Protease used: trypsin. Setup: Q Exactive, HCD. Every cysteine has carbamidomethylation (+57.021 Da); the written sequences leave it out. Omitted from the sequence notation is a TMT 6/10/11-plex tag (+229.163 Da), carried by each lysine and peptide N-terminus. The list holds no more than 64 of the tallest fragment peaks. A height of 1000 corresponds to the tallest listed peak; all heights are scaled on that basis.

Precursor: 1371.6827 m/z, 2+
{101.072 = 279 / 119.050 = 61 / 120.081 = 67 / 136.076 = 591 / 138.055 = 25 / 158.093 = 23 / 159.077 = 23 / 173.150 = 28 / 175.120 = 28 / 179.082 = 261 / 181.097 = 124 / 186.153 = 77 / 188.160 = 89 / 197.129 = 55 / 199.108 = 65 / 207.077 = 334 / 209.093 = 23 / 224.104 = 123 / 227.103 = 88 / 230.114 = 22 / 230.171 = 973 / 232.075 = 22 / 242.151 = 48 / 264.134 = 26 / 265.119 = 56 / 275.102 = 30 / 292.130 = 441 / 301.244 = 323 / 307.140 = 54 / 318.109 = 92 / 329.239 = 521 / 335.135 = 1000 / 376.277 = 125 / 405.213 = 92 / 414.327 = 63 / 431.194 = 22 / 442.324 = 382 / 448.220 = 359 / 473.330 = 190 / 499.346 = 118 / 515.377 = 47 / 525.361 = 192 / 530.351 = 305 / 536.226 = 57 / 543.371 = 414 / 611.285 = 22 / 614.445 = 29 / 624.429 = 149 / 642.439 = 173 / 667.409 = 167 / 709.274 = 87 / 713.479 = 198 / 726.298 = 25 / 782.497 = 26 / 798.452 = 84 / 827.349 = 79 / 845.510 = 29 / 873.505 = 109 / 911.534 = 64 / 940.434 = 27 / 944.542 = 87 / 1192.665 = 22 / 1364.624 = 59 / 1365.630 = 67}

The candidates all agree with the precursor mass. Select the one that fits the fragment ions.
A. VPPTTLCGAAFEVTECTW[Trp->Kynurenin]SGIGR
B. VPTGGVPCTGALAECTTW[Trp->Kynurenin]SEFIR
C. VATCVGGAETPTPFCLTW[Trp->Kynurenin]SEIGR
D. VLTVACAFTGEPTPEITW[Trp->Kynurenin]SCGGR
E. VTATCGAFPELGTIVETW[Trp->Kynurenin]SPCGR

VLTVACAFTGEPTPEITW[Trp->Kynurenin]SCGGR, option D.

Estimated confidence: 90%
Peak identities:
mz,ion
120.081,F immonium
158.093,y1-17
175.120,y1
230.171,tag ion
301.244,a1
329.239,b1
405.213,internal-ITW[Trp->Kynurenin]
414.327,a2
442.324,b2
515.377,a3
525.361,b3-18
536.226,y5
543.371,b3
614.445,a4
624.429,b4-18
642.439,b4
709.274,y6-17
713.479,b5
726.298,y6
827.349,y7
845.510,a6
873.505,b6
940.434,y8
944.542,b7
1192.665,b9
1364.624,y12
1365.630,y12 isotope